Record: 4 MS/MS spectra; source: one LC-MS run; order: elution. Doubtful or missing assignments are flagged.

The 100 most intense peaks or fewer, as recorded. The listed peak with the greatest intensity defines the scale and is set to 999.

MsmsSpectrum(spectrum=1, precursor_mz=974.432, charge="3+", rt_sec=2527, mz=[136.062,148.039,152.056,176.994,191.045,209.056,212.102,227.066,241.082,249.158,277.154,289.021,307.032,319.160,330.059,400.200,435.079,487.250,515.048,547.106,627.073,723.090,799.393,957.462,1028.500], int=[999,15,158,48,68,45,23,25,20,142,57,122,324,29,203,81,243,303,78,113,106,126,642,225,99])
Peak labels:
  319.160 y3+ +GDK
  487.250 y5+ +PA
  799.393 y9+
  400.200 y9++
  957.462 y11+ +GT
  1028.500 y12+ +A
  277.154 b2+ +YI
  249.158 a2+
  212.102 internal PGG
Rank 1: YISNTFS[Phospho]PSKAEGDSAGTAGTPGGTPAGDK
P(correct): 30%
Could also be: YISNTFSPSKAEGDS[Phospho]AGTAGTPGGTPAGDK (prob. 10%); YISNTFSPS[Phospho]KAEGDSAGTAGTPGGTPAGDK (prob. 5%); YIS[Phospho]NTFSPSKAEGDSAGTAGTPGGTPAGDK (prob. 5%); none of these (prob. 50%)
The fragments leave the site open.

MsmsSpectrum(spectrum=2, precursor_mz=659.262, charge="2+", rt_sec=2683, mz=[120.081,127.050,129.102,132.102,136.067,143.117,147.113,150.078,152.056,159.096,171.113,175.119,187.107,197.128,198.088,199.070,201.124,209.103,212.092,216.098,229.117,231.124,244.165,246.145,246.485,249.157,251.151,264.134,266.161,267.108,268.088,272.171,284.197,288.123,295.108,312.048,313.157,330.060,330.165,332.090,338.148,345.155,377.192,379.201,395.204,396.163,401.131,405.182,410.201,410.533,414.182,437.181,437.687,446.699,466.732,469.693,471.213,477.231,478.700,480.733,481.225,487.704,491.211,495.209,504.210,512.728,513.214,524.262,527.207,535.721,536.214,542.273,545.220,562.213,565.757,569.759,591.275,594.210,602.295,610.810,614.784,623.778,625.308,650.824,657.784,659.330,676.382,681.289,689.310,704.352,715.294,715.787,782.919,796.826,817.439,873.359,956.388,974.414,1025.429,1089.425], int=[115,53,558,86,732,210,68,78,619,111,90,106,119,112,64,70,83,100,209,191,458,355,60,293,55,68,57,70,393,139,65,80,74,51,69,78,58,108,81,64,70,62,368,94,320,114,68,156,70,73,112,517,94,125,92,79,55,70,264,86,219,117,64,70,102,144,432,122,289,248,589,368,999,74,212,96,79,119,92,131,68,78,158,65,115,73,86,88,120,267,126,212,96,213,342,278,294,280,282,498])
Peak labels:
  132.102 y1+ +L
  246.145 y2+ +N
  266.161 b2+ +KH
  395.204 b3+ +E
  542.273 b4+ +F
  689.310 b5+ +M[Oxidation]
  345.155 b5++
  229.117 y2-NH3+
  330.165 y3-NH3+
  377.192 b3-H2O+
  524.262 b4-H2O+
  625.308 b5-CH4SO+
  873.359 b7-H3PO4+
  437.181 b7-H3PO4++
  974.414 b8-H3PO4+
  487.704 b8-H3PO4++
  120.081 F immonium
Rank 1: KHEFM[Oxidation]S[Phospho]DTNL
P(correct): 98%

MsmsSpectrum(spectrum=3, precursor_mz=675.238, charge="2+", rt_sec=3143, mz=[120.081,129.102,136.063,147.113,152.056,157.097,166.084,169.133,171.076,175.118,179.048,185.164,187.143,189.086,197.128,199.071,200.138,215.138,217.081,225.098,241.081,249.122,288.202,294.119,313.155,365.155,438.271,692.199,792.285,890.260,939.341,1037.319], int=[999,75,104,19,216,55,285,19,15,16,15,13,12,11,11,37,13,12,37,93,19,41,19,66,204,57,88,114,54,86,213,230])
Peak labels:
  166.084 y1+ +F
  313.155 y2+ +F
  225.098 b2+ +SH
  692.199 b6+
  1037.319 b9+ +SEE
  294.119 b3-H3PO4+
  365.155 b4-H3PO4+
  890.260 b8-H2O+
  939.341 b9-H3PO4+
  189.086 internal SE-CO
  199.071 internal SE-H2O
  217.081 internal SE
  120.081 F immonium
Rank 1: SHS[Phospho]ANDSEEFF
P(correct): 95%

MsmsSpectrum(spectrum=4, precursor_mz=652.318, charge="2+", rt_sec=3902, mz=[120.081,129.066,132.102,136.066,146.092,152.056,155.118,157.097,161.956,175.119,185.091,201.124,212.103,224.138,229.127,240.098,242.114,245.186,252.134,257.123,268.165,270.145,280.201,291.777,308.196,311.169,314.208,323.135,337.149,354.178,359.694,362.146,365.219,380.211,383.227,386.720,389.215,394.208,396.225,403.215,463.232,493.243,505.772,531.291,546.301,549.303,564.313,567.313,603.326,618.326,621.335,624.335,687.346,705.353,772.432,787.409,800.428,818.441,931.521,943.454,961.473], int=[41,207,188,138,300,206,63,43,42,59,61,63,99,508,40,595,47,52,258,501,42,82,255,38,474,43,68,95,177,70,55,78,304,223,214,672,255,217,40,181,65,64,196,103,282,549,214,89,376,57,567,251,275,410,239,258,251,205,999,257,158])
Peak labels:
  132.102 y1+ +L
  245.186 y2+ +L
  257.123 b2+ +QQ
  354.178 b3+ +P
  564.313 b5+ +PL
  621.335 b6+ +G
  314.208 y3-H3PO4+
  240.098 b2-NH3+
  337.149 b3-NH3+
  546.301 b5-H2O+
  787.409 b8-H2O+
  961.473 b10-H3PO4+
  229.127 a2+
  603.326 parent-H3PO4++
  242.114 internal GPS
  268.165 internal PLG
  308.196 internal PPL
  365.219 internal PPLG
  549.303 internal PPLGPS
Rank 1: QQPPLGPSSS[Phospho]LL
P(correct): 45%
Could also be: QQPPLGPSS[Phospho]SLL (prob. 40%); QQPPLGPS[Phospho]SSLL (prob. 10%)
The fragments leave the site open.

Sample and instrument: Source organism: Homo sapiens. The sample: material: cancer cell line. Proteins were proteolysed with trypsin. The data come from Q Exactive Plus.